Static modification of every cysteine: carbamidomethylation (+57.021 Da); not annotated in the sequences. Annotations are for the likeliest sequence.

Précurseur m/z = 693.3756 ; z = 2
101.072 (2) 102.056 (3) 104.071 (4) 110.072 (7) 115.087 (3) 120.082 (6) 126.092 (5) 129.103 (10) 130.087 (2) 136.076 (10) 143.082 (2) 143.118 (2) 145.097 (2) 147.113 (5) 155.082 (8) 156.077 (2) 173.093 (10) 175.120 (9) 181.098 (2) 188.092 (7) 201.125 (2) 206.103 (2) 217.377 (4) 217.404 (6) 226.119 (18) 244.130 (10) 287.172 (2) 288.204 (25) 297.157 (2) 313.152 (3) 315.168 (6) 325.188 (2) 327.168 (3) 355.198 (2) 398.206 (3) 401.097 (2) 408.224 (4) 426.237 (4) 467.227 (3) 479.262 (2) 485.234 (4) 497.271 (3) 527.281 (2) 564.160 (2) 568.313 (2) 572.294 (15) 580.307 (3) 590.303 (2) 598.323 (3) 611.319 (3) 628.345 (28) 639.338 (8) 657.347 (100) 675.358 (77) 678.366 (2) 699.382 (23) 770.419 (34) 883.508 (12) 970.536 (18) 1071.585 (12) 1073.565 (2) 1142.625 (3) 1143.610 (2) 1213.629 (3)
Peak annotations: y1+ +R at 175.120 | y2+ +L at 288.204 | y6+ at 628.345 | y7+ +A at 699.382 | y8+ +A at 770.419 | y9+ +L at 883.508 | y10+ +S at 970.536 | y11+ +T at 1071.585 | y12+ +A at 1142.625 | b2+ +AT at 173.093 | b3+ +A at 244.130 | b4+ +A at 315.168 | y6-NH3+ at 611.319 | b2-H2O+ at 155.082 | b3-H2O+ at 226.119 | b4-H2O+ at 297.157 | b5-H2O+ at 398.206 | b6-H2O+ at 485.234 | b7-H2O+ at 598.323 | a2+ at 145.097 | a4+ at 287.172 | int. AA-CO at 115.087 | int. AA at 143.082 | int. SL at 201.125 | y12+ isotope at 1143.610
Suggested sequence: ATAATSLAAPAGDLR (0.99)
Chemical formula: C58H100N18O21
Precursor mass error: +4.0 ppm
Backbone bonds with an ion: 10 of 14
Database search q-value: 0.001
Precursor neutral mass: 1384.737 Da

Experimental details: Species: Zea mays. Sample conditions: strain: Qingnong-11; material: young leaves; time: four-leaf stage; setting: greenhouse, 25 °C; extract: anti-malonyllysine antibody enrichment of tryptic peptides. Protease: trypsin. Acquisition: HCD on Q Exactive Plus.